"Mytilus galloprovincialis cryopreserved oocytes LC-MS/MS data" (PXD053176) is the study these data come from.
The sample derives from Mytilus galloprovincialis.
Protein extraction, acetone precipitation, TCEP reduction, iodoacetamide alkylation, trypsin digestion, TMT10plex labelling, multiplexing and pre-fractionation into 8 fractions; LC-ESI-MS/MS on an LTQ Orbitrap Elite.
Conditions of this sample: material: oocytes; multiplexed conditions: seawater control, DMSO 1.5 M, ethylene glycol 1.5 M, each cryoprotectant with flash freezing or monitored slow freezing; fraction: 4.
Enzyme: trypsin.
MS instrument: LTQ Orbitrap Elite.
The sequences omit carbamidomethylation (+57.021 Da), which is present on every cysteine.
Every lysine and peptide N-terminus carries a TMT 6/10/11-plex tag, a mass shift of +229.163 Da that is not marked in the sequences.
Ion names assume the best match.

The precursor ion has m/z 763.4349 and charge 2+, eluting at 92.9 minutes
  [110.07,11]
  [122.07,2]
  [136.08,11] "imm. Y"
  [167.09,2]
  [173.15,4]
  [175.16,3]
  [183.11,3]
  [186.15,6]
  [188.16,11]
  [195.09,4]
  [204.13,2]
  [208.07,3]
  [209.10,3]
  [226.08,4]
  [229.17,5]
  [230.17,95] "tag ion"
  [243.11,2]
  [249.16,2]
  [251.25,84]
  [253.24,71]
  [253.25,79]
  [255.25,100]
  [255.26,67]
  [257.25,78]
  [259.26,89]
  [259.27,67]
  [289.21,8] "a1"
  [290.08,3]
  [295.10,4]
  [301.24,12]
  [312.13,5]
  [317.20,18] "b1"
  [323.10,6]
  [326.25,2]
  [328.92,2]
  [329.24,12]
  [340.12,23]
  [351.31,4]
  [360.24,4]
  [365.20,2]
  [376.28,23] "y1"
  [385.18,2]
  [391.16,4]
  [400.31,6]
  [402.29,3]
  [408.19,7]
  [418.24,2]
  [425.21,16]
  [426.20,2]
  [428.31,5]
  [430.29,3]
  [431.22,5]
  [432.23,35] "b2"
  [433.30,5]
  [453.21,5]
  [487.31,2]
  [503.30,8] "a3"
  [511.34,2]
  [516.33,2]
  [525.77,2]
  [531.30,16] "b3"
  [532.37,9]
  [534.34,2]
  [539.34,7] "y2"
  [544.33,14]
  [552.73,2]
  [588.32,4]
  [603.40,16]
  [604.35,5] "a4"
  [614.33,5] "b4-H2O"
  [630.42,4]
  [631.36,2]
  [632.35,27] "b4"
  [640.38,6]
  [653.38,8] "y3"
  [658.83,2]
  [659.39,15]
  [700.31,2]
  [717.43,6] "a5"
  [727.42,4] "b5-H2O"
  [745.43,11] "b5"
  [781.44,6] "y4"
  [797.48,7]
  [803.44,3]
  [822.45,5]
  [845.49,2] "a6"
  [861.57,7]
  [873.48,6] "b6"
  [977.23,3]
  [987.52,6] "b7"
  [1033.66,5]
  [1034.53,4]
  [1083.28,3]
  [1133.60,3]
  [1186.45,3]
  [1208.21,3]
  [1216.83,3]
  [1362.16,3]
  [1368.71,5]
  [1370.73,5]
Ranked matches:
#1 SDVTIQNYK | 0.99
Calculated monoisotopic mass: 1524.8554 Da; Precursor mass error: -0.1 ppm; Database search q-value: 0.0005; Measured neutral mass: 1524.855 Da